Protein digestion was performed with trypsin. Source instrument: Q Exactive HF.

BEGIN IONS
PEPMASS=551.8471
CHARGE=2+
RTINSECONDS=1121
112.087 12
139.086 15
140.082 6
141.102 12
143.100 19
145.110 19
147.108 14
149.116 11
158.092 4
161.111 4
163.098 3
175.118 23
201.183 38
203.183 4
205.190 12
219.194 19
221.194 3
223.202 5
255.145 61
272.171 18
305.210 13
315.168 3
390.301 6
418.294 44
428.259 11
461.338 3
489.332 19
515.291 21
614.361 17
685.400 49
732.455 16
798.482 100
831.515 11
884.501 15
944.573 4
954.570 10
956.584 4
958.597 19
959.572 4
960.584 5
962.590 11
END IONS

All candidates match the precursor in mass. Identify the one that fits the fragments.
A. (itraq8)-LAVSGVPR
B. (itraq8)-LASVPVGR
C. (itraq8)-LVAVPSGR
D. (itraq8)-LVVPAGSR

A ((itraq8)-LAVSGVPR).

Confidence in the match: very strong
What each peak is:
imm. R-NH3: 112.087
y1-NH3: 158.092
y1: 175.118
y2-NH3: 255.145
y2: 272.171
tag ion: 305.210
int. AVSG: 315.168
a1: 390.301
b1: 418.294
y4: 428.259
a2: 461.338
b2: 489.332
y5: 515.291
y6: 614.361
y7: 685.400
b5: 732.455
b6: 831.515